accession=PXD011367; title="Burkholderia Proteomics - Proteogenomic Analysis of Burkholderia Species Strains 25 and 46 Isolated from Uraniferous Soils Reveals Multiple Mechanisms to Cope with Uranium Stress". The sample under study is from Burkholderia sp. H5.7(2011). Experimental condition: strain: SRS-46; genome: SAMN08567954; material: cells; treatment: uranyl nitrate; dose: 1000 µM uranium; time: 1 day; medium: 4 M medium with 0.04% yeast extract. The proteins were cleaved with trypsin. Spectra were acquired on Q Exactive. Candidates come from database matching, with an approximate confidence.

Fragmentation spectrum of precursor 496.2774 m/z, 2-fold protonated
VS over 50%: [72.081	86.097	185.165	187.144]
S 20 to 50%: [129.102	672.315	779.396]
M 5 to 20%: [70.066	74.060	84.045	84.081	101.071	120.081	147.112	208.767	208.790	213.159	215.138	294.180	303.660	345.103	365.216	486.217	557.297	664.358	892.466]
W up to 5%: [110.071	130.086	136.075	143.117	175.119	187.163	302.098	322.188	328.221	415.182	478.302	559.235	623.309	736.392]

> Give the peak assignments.
y1 +K (147.112), y2 +F (294.180), y3 +A (365.216), y4 +L (478.302), y6 +GE (664.358), y7 +D (779.396), y8 +L (892.466), b2 +VL (213.159), y1-H2O (129.102), y1-NH3 (130.086), a2 (185.165), internal DGE (302.098), internal LDGE (415.182), imm V (72.081), imm E-H2O (84.045), imm K-NH3 (84.081), imm L/I (86.097), imm F (120.081)

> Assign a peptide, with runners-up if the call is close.
VLDGELAFK
Assignment confidence: almost certain, 99%

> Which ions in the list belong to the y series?
y1, y2, y3, y4, y6, y7 and y8.